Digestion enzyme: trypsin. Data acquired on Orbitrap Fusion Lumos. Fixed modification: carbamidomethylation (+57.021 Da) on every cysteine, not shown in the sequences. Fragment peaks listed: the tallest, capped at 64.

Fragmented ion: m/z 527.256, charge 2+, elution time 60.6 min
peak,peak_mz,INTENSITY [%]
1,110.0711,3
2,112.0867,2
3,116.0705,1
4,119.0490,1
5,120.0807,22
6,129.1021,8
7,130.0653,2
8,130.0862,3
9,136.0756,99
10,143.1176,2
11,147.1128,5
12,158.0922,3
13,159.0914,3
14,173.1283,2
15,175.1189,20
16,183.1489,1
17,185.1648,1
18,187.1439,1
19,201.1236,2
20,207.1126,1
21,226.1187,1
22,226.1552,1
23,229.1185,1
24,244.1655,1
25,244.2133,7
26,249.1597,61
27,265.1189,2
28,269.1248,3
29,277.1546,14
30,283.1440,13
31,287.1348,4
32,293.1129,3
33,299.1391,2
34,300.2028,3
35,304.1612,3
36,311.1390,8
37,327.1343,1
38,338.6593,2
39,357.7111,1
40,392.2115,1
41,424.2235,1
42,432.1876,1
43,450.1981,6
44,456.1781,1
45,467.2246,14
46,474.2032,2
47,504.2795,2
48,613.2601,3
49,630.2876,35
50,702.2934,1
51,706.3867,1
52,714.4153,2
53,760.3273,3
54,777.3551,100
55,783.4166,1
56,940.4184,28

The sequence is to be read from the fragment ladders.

The neutral mass is 1052.497 Da for the 2+ precursor at m/z 527.256.

Series: y; read from: C-terminus; start: water plus a proton (19.018):
y1 175.1189: +156.1011 = R
y2 304.1612: +129.0423 = E
y3 467.2246: +163.0634 = Y
y4 630.2876: +163.0630 = Y
y5 777.3551: +147.0675 = F
y6 940.4184: +163.0633 = Y
Last y ion to whole peptide (MH+): 113.09 = L/I

With a proton (1.007) as the starting point, the b ladder from the N-terminus reads:
b2 277.1546: +276.1473 = a gap that may be L/I + Y (this step gives no order)
b3 424.2235: +147.0689 = F

The peptide that matches is LYFYYER, with a calculated mass of 1052.497 Da. Telling L from I takes more than these masses.

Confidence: 0.99
Annotation:
imm. R-NH3: 112.09
imm. F: 120.08
imm. Y: 136.08
y1-NH3: 158.09
y1: 175.12
a2: 249.16
internal YE-CO: 265.12
b2: 277.15
internal YF-CO: 283.14
y2-NH3: 287.13
internal YE: 293.11
internal YY-CO: 299.14
y2: 304.16
internal YF: 311.14
internal YY: 327.13
b3: 424.22
y3-NH3: 450.20
internal YYE: 456.18
y3: 467.22
internal YFY: 474.20
y4-NH3: 613.26
y4: 630.29
y5-NH3: 760.33
y5: 777.36
y6: 940.42